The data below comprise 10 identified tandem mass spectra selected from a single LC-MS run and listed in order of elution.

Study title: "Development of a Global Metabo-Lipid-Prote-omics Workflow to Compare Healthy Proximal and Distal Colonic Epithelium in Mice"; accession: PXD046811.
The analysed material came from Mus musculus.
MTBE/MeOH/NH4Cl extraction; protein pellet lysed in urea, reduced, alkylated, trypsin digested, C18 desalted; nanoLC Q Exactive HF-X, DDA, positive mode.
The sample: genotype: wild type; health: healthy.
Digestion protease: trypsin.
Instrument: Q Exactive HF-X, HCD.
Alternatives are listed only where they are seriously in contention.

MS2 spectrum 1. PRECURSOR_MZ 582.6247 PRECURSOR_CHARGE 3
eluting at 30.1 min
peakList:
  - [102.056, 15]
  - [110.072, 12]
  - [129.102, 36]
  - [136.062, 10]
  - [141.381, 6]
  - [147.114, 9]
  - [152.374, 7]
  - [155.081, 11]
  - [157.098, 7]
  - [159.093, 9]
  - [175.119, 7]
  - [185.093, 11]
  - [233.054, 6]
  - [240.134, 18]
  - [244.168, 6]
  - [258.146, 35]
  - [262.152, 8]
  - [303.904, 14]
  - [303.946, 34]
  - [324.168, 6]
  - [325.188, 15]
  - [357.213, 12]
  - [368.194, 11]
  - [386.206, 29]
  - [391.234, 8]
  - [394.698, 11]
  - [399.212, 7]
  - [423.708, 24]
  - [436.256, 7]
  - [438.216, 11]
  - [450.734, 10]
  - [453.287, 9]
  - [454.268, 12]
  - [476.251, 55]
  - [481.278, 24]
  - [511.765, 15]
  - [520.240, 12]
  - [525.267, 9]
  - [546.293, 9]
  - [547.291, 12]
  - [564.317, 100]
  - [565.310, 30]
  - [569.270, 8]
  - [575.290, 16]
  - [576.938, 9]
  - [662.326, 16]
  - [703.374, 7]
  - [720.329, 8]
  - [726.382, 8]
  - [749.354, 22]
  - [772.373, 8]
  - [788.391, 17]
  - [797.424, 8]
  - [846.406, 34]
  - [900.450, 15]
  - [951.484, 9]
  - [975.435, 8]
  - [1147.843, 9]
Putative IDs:
1. KKGAAWEEPSSGNGTAR (prob. 90%)
Mods: none | Elemental formula: C73H116N24O26 | Share of listed intensity explained: 27% | Residues whose order the peaks leave open: G3-E7, G12-A16
Peaks accounted for:
175.119	y1
575.290	y6
662.326	y7
749.354	y8
846.406	y9
423.708	y9²⁺
975.435	y10
129.102	b2²⁺
386.206	b7²⁺
900.450	b8
450.734	b8²⁺
102.056	imm. E
159.093	imm. W

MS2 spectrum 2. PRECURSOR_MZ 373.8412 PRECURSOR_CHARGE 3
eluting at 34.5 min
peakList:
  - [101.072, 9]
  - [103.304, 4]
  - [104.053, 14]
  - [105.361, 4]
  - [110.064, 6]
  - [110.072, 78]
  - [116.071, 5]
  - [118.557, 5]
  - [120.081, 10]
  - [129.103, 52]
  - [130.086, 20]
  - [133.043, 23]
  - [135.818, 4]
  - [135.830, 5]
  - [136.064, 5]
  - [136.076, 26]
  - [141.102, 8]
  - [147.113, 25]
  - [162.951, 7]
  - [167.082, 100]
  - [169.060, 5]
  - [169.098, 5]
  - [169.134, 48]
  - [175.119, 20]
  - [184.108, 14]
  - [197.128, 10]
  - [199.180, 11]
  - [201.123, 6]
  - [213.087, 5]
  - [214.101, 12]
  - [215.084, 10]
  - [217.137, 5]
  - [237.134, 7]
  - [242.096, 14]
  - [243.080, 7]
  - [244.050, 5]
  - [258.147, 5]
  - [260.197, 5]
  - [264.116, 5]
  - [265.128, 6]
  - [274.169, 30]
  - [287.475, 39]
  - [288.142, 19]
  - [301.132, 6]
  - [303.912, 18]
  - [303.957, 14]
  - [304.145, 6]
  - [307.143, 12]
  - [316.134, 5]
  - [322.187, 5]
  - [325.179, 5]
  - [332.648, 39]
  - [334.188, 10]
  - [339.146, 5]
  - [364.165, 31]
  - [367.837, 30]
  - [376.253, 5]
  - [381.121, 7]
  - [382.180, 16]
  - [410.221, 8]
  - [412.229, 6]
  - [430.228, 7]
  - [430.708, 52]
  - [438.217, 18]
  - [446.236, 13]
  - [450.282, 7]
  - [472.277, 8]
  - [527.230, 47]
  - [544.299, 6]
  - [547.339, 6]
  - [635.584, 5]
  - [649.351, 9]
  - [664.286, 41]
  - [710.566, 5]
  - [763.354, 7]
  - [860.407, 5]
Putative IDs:
1. QMPVHYGC(cam)K (prob. 99%)
Mods: carbamidomethylation on C8 | Elemental formula: C48H74N14O13S2 | Share of listed intensity explained: 62% | Residues whose order the peaks leave open: Q1-M2
Peaks accounted for:
147.113	y1
307.143	y2
364.165	y3
527.230	y4
264.116	y4²⁺
664.286	y5
332.648	y5²⁺
763.354	y6
382.180	y6²⁺
860.407	y7
430.708	y7²⁺
287.475	y7³⁺
129.103	y1-H2O
130.086	y1-NH3
242.096	b2-H2O
243.080	b2-NH3
339.146	b3-H2O
438.217	b4-H2O
288.142	b5-H2O²⁺
101.072	a1
367.837	precursor-H2O³⁺
169.134	int. PV-CO
197.128	int. PV
237.134	int. VH
301.132	int. HY
334.188	int. PVH
381.121	int. YGC(cam)
104.053	imm. M
110.072	imm. H
133.043	imm. C(cam)
136.076	imm. Y

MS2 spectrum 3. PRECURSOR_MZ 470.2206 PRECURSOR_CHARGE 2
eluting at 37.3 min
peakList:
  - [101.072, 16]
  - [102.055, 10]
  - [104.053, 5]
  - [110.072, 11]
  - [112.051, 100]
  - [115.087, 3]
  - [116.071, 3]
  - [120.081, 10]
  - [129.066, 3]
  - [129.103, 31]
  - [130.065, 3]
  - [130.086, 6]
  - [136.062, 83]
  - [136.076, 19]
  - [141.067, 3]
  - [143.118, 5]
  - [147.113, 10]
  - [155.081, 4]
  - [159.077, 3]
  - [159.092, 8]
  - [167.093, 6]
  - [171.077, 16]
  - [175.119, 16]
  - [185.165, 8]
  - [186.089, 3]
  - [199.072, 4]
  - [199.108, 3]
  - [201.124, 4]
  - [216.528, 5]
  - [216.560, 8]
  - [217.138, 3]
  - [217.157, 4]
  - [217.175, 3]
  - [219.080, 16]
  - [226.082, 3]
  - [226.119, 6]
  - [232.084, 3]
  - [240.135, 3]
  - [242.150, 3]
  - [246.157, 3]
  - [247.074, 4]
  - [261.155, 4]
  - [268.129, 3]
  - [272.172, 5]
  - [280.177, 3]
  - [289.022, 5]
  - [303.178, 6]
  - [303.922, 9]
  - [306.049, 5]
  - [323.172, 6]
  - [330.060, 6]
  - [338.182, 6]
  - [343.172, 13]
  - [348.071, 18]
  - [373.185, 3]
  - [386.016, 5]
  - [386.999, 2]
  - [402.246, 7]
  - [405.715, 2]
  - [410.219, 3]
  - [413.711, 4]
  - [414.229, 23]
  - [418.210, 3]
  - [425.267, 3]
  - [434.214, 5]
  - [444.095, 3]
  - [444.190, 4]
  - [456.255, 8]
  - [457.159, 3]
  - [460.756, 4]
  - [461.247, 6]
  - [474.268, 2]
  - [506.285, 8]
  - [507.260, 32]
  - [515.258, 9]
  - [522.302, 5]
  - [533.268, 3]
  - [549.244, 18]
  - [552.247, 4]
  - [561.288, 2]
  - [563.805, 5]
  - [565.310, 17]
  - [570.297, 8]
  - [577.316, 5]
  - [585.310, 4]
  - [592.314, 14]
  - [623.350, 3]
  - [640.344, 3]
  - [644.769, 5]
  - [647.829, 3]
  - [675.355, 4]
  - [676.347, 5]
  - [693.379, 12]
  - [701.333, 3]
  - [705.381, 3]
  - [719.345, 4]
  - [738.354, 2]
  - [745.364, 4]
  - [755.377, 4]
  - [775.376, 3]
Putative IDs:
1. DMQYVQR (prob. 90%)
Mods: none | Elemental formula: C39H62N12O13S | Share of listed intensity explained: 13% | Residues whose order the peaks leave open: D1-M2
Peaks accounted for:
175.119	y1
303.178	y2
402.246	y3
565.310	y4
247.074	b2
676.347	y5-NH3
219.080	a2
101.072	imm. Q
104.053	imm. M
136.076	imm. Y
Further peaks fit a co-eluting peptide: RADLNQGIGEPQSPSRR, charge 4, m/z 471.00; its peaks: b3 343.172, b4 456.255, b5 570.297, b7 755.377

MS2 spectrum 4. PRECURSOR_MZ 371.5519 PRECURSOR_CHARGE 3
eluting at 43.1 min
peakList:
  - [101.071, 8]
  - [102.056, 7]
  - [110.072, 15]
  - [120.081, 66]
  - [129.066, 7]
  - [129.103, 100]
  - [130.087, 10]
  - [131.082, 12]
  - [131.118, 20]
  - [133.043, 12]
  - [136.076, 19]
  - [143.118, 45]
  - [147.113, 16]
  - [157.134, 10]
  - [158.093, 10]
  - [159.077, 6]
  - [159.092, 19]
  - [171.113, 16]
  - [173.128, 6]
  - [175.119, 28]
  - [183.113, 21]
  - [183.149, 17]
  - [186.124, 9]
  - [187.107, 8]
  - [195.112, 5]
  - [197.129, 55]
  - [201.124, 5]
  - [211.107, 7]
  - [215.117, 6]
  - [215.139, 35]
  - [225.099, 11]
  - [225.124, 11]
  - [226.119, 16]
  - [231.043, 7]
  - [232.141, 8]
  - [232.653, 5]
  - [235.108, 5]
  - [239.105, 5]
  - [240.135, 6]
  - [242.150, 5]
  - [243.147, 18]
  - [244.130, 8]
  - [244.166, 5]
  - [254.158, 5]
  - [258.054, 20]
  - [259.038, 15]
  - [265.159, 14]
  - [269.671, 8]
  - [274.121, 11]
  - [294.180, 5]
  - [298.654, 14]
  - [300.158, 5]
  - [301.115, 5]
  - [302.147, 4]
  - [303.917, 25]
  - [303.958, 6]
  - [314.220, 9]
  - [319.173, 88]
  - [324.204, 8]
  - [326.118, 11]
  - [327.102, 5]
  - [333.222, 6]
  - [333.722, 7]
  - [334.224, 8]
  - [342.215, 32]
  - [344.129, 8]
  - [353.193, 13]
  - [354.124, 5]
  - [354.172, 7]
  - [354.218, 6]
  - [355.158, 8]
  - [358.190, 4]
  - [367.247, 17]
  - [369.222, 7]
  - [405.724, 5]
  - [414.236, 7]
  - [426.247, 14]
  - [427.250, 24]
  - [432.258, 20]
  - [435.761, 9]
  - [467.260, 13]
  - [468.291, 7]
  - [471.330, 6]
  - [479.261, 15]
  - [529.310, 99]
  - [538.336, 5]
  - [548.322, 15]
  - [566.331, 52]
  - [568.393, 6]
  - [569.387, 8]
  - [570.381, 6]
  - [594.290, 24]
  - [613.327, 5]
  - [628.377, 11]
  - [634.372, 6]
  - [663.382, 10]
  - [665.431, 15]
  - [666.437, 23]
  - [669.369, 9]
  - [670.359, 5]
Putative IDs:
1. ELGGKVPISGR (prob. 99%)
Mods: none | Elemental formula: C48H85N15O15 | Share of listed intensity explained: 33% | Residues whose order the peaks leave open: E1-L2, G4-K5
Peaks accounted for:
175.119	y1
232.141	y2
319.173	y3
432.258	y4
529.310	y5
265.159	y5²⁺
628.377	y6
435.761	y9²⁺
300.158	b3
158.093	y1-NH3
215.117	y2-NH3
302.147	y3-NH3
427.250	y9-NH3²⁺
225.124	b2-H2O
467.260	b5-H2O
566.331	b6-H2O
663.382	b7-H2O
102.056	a1
215.139	a2
243.147	int. GGK
342.215	int. GGKV

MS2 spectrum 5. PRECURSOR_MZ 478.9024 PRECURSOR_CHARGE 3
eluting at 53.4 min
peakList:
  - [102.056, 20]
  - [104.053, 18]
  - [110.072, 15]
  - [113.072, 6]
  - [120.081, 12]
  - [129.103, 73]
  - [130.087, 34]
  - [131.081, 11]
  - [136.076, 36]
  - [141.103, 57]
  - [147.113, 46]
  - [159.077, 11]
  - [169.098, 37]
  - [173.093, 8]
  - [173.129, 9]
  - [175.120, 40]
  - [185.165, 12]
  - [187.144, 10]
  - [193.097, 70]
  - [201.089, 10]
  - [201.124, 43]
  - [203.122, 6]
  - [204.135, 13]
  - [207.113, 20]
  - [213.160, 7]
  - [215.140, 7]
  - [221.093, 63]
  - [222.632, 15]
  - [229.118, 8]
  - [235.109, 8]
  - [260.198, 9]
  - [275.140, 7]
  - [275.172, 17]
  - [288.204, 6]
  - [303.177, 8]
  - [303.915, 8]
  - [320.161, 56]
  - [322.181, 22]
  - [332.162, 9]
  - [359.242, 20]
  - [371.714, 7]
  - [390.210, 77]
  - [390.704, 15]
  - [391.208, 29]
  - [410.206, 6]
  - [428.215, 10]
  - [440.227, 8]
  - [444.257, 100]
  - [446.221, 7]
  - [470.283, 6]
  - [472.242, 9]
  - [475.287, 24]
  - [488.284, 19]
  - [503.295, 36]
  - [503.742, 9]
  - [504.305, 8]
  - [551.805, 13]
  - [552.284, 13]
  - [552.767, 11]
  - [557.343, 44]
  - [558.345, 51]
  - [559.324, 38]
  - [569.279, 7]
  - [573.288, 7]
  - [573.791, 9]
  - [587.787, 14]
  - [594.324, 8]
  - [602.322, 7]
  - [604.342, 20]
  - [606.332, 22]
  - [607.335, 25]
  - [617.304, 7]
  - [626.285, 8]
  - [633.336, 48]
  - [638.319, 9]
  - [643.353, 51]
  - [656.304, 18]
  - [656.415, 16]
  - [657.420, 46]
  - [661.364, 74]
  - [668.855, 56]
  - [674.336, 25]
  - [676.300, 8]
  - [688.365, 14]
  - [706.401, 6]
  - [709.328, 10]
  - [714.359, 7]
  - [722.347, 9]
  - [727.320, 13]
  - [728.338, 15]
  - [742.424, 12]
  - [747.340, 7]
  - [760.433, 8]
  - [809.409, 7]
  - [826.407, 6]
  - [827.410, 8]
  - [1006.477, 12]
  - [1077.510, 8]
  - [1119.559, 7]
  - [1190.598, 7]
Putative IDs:
1. SEKEMAAEAEALR (prob. 90%)
Mods: none | Elemental formula: C58H99N17O23S | Share of listed intensity explained: 11% | Residues whose order the peaks leave open: E2-K3, E4-A6
Peaks accounted for:
175.120	y1
288.204	y2
359.242	y3
488.284	y4
559.324	y5
688.365	y6
674.336	y12²⁺
173.093	b3²⁺
676.300	b6
747.340	b7
472.242	y9-H2O²⁺
102.056	imm. E
104.053	imm. M
Further peaks fit a co-eluting peptide: RPGEEGTVMSLAGK, charge 3, m/z 477.91; its peaks: y1 147.113, y2 204.135, y3 275.172, b4 440.227, y5 475.287, y6 606.332, b8 826.407

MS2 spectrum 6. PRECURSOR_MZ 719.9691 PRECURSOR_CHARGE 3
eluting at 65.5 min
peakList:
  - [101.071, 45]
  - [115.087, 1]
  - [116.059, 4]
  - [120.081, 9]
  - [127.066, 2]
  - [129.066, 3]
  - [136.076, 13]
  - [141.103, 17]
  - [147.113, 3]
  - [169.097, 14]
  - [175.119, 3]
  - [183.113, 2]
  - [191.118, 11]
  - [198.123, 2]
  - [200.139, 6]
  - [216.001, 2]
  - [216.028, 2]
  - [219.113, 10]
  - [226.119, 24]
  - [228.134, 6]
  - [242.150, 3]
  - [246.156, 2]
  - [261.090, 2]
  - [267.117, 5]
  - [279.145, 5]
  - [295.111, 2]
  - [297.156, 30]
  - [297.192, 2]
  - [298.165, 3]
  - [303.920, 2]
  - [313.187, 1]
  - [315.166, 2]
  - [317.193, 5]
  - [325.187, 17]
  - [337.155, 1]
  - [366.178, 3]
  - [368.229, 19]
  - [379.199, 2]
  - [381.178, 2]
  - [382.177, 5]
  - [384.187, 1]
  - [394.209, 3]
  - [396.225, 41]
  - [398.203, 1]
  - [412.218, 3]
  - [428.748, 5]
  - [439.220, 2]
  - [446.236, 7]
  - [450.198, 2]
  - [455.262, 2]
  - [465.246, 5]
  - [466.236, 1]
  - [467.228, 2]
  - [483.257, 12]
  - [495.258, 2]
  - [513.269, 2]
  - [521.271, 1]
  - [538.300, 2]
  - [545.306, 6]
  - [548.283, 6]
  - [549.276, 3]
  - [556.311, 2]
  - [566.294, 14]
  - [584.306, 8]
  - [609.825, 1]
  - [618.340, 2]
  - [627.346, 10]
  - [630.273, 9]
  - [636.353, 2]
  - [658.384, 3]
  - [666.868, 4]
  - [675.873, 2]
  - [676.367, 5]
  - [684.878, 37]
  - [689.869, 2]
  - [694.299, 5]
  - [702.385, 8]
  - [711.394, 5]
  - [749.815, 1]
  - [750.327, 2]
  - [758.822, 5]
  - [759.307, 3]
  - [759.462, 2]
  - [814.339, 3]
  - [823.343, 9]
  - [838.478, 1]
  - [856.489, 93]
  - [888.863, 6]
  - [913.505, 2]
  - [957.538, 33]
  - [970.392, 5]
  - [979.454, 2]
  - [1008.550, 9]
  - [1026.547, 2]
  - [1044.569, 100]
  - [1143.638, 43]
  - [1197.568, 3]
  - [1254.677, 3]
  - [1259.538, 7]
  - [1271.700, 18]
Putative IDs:
1. AFYMEEGAPYC(cam)ERDYEK (prob. 90%)
Mods: carbamidomethylation on C11 | Elemental formula: C95H132N22O32S2 | Share of listed intensity explained: 12% | Residues whose order the peaks leave open: A1-F2, G7-A8, P9-D14, Y15-E16
Peaks accounted for:
147.113	y1
439.220	y3
1259.538	y9
630.273	y9²⁺
694.299	y11²⁺
758.822	y12²⁺
823.343	y13²⁺
888.863	y14²⁺
970.392	y15²⁺
219.113	b2
382.177	b3
749.815	y12-H2O²⁺
814.339	y13-H2O²⁺
191.118	a2
120.081	imm. F
136.076	imm. Y
Further peaks fit a co-eluting peptide: APQVSTPTLVEAAR, charge 2, m/z 720.40; its peaks: b2 169.097, y1 175.119, y2 246.156, b3 297.156, y3 317.193, b4 396.225, y4 446.236, b5 483.257, y5 545.306, b6 584.306, y6 658.384, y8 856.489, y9 957.538, y10 1044.569, y11 1143.638, y12 1271.700

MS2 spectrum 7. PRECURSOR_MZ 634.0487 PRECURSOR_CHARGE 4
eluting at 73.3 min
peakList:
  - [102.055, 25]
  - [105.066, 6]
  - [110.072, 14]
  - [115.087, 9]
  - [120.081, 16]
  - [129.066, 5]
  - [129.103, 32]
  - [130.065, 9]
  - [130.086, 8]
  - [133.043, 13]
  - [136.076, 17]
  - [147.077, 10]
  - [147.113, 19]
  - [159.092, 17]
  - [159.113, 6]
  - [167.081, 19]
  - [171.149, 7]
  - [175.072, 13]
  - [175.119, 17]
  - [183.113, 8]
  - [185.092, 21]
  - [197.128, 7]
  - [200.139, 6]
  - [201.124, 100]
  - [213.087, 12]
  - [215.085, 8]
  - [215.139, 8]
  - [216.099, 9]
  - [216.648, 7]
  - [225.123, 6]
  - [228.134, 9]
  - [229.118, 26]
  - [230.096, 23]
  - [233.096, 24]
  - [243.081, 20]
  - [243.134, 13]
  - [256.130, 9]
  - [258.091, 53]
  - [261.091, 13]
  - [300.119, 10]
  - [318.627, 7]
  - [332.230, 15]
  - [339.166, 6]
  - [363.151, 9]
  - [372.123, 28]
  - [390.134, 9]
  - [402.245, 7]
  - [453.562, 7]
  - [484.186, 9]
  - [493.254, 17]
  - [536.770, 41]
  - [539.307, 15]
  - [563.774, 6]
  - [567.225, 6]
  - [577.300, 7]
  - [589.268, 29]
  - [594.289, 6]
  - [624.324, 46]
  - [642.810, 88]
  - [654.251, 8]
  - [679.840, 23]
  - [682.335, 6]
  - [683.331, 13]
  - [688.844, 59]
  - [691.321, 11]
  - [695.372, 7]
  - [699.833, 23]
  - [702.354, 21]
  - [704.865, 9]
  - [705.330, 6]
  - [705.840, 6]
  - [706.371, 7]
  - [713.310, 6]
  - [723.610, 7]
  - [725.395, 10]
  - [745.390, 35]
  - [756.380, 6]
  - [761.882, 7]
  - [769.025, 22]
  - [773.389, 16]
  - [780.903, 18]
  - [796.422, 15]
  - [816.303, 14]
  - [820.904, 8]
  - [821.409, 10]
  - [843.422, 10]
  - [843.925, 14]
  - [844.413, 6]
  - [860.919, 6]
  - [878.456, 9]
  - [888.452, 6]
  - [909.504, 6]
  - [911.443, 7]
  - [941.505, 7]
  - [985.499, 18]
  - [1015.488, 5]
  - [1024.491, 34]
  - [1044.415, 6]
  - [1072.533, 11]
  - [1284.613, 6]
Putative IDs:
1. DLPC(cam)PETC(cam)ALEGGSHITTFDGKK (prob. 99%)
Mods: carbamidomethylation on C4 and carbamidomethylation on C8 | Elemental formula: C107H169N29O38S2 | Share of listed intensity explained: 38% | Residues whose order the peaks leave open: D1-L2, P3-C4, P5-E6, G12-H15, T18-D20, G21-K22
Peaks accounted for:
147.113	y1
332.230	y3
695.372	y6
796.422	y7
909.504	y8
624.324	y12²⁺
688.844	y13²⁺
745.390	y14²⁺
780.903	y15²⁺
860.919	y16²⁺
911.443	y17²⁺
1024.491	y19²⁺
683.331	y19³⁺
769.025	y21³⁺
229.118	b2
1044.415	b9
129.103	y1-H2O
130.086	y1-NH3
577.300	y5-NH3
679.840	y13-H2O²⁺
1015.488	y19-H2O²⁺
201.124	a2
484.186	int. PC(cam)PE
102.055	imm. E
110.072	imm. H
120.081	imm. F
133.043	imm. C(cam)

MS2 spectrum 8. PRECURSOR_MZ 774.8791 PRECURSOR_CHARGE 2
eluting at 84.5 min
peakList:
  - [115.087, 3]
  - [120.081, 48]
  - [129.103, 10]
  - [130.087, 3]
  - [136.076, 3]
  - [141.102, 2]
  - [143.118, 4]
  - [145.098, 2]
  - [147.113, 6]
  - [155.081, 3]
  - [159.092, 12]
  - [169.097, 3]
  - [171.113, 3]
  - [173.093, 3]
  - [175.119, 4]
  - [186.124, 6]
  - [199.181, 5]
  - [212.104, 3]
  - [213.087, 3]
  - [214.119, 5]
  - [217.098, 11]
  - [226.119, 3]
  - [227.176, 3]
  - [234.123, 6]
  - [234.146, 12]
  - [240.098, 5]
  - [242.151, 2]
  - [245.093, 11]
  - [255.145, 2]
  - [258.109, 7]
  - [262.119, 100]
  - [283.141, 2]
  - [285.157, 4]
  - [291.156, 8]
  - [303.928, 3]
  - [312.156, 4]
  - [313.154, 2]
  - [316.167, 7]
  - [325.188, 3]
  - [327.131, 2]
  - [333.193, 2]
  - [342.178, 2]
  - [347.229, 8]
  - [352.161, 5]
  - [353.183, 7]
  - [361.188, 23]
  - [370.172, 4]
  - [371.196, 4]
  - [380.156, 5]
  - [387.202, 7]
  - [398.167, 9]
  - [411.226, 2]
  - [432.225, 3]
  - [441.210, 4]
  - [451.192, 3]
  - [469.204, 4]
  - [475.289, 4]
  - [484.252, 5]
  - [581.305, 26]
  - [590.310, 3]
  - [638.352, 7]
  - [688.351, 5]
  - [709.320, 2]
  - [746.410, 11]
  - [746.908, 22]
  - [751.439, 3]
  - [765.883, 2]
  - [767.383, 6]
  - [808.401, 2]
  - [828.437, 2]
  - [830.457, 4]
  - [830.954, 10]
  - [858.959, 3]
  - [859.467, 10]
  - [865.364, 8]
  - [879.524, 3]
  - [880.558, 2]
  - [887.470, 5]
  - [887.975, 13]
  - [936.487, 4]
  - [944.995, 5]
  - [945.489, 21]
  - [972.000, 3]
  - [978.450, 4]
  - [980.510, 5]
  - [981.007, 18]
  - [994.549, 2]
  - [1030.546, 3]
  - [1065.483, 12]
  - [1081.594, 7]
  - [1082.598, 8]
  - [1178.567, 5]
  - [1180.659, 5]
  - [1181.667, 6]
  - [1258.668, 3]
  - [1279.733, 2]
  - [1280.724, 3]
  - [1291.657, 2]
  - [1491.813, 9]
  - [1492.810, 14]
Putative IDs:
1. EQLLSIC(cam)DAALC(cam)R (prob. 90%)
Mods: carbamidomethylation on C7 and carbamidomethylation on C12 | Elemental formula: C63H109N19O22S2 | Share of listed intensity explained: 9% | Residues whose order the peaks leave open: E1-Q2, C7-D8, A9-C12
Peaks accounted for:
175.119	y1
590.310	y5
865.364	y7
978.450	y8
1065.483	y9
1178.567	y10
1291.657	y11
258.109	b2
371.196	b3
240.098	b2-H2O
353.183	b3-H2O

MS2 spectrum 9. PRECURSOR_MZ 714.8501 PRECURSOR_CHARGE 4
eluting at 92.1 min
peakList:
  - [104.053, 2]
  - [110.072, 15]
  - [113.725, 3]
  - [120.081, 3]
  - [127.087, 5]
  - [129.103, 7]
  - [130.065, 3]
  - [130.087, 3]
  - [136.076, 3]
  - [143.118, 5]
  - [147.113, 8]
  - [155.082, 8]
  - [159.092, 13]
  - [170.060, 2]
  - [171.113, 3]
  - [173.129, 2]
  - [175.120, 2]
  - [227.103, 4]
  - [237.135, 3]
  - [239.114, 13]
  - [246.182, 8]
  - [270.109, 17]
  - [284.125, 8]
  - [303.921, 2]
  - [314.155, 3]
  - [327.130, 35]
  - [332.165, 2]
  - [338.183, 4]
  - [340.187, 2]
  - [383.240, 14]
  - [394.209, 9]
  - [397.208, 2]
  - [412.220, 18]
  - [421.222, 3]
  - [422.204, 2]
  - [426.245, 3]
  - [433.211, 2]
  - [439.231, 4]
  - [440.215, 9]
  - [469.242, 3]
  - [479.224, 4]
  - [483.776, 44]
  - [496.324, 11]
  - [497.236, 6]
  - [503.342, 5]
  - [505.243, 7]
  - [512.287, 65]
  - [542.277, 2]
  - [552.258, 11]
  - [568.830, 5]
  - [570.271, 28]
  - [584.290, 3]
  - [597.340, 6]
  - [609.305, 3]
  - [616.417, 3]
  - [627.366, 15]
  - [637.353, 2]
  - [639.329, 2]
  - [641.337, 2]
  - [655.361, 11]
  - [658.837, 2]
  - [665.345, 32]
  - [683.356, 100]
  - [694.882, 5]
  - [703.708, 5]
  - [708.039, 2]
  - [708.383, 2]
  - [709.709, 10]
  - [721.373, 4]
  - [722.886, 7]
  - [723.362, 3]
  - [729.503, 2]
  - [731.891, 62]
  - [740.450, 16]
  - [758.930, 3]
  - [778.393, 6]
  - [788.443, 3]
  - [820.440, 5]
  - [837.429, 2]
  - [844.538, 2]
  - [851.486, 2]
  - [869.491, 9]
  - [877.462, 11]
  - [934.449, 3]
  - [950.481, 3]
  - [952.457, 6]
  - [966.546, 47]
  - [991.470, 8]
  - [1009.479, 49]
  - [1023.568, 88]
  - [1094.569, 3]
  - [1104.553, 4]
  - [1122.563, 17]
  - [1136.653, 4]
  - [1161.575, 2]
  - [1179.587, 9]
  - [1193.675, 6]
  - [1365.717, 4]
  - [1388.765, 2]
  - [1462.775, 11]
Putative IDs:
1. WGC(cam)ETTGQAYWKPSSSWDLISLKR (prob. 90%)
Mods: carbamidomethylation on C3 | Elemental formula: C129H190N34O38S | Share of listed intensity explained: 4% | Residues whose order the peaks leave open: W1-T6, G7-W11, P13-W17, I20-K23
Peaks accounted for:
175.120	y1
616.417	y5
729.503	y6
844.538	y7
1388.765	y12
694.882	y12²⁺
758.930	y13²⁺
708.039	y18³⁺
637.353	y11-H2O²⁺
136.076	imm. Y
159.092	imm. W
Further peaks fit a co-eluting peptide: HTVTMIPGDGIGPELMLHVK, charge 3, m/z 715.71; its peaks: y1 147.113, b2 239.114, y2 246.182, b3 338.183, y3 383.240, b4 439.231, y4 496.324, b5 570.271, y5 627.366, b6 683.356, y6 740.450, b8 837.429, y7 869.491, b9 952.457, y8 966.546, b10 1009.479, y9 1023.568, b11 1122.563, y10 1136.653, b12 1179.587, y11 1193.675, y13 1365.717, y14 1462.775

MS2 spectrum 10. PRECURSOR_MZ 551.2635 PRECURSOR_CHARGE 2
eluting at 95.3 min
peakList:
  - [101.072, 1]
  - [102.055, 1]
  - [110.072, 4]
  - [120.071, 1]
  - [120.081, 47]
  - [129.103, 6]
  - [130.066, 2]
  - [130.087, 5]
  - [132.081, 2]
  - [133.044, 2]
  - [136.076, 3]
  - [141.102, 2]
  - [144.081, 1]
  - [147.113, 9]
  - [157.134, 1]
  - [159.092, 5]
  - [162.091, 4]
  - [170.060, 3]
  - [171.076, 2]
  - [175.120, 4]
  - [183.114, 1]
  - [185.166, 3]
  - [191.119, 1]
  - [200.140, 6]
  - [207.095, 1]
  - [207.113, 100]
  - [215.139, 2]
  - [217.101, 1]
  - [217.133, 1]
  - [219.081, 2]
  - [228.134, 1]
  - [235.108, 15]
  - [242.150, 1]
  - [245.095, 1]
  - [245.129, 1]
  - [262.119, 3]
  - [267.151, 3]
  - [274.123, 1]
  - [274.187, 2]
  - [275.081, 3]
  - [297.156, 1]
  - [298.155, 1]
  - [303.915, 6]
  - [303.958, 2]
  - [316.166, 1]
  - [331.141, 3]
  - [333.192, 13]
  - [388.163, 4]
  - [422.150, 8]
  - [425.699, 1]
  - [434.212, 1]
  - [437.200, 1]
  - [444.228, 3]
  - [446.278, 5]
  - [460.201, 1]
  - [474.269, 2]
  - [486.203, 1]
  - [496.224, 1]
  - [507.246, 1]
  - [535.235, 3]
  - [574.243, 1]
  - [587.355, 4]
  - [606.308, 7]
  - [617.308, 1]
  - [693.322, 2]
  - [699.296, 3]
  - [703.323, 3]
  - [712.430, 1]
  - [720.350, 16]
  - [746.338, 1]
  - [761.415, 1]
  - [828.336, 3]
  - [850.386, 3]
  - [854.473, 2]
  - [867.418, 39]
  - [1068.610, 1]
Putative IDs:
1. SFFNC(cam)LWK (prob. 99%)
Mods: carbamidomethylation on C5 | Elemental formula: C53H72N12O12S | Share of listed intensity explained: 75% | Residues whose order the peaks leave open: S1-F2
Peaks accounted for:
147.113	y1
333.192	y2
446.278	y3
606.308	y4
720.350	y5
867.418	y6
434.212	y6²⁺
235.108	b2
496.224	b4
129.103	y1-H2O
130.087	y1-NH3
316.166	y2-NH3
703.323	y5-NH3
850.386	y6-NH3
425.699	y6-NH3²⁺
207.113	a2
262.119	int. FN
274.123	int. C(cam)L
275.081	int. NC(cam)
388.163	int. NC(cam)L
422.150	int. FNC(cam)
460.201	int. C(cam)LW
535.235	int. FNC(cam)L
574.243	int. NC(cam)LW
120.081	imm. F
133.044	imm. C(cam)
159.092	imm. W